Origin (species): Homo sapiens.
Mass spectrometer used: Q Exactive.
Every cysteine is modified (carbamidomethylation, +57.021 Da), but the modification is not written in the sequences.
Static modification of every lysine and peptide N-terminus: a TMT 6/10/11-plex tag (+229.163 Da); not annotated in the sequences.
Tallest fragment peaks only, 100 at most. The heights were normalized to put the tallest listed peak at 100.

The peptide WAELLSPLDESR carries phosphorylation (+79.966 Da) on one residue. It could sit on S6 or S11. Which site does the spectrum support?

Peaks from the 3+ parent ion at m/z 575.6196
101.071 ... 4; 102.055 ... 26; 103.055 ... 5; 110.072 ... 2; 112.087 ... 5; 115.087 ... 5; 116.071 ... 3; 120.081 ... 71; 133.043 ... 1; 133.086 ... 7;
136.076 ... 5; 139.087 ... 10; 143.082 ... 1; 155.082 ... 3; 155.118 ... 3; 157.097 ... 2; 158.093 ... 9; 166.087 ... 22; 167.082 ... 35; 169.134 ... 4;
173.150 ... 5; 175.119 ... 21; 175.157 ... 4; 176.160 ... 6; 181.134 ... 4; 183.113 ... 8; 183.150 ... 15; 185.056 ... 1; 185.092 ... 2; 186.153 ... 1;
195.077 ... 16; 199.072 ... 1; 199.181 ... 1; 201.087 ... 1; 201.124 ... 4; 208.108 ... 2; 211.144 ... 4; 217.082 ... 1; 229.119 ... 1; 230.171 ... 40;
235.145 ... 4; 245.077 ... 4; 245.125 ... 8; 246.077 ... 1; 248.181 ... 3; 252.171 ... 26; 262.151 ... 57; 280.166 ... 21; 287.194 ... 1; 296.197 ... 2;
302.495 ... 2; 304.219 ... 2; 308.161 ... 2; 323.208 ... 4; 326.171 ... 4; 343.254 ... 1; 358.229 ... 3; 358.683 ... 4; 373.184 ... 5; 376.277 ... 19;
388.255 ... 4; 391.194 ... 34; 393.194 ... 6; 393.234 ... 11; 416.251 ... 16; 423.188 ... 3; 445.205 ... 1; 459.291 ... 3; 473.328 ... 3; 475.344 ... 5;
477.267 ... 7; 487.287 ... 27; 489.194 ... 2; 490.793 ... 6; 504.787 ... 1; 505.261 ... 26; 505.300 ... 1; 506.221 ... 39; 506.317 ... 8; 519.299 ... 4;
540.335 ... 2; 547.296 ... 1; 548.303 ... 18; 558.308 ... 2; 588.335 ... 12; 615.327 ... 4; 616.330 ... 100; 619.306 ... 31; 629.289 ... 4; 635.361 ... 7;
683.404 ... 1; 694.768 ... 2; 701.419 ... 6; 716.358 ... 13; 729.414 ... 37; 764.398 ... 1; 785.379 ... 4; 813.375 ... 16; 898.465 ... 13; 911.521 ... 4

When tested against y2 at 262.151, y3 at 391.194 and y4 at 506.221, the placement at S6 holds and the placement at S11 does not. Answer: S6 (WAELLS[Phospho]PLDESR).

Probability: 99%
Peak labels: 175.119 is y1; 262.151 is y2; 391.194 is y3; 506.221 is y4; 619.306 is y5; 716.358 is y6; 358.683 is y6^2; 416.251 is b1; 487.287 is b2; 616.330 is b3; 729.414 is b4; 158.093 is y1-17; 245.125 is y2-17; 373.184 is y3-18; 489.194 is y4-17; 785.379 is y7-98; 393.194 is y7-98^2; 898.465 is y8-98; 911.521 is b6-98; 388.255 is a1; 459.291 is a2; 588.335 is a3; 701.419 is a4; 183.150 is internal-PL-28; 199.072 is internal-ES-18; 201.087 is internal-AE; 201.124 is internal-LD-28; 211.144 is internal-PL; 217.082 is internal-ES; 229.119 is internal-LD; 245.077 is internal-DE; 326.171 is internal-PLD; 102.055 is imm(E); 112.087 is imm(R-17); 230.171 is whole tag; 246.077 is internal-DE+i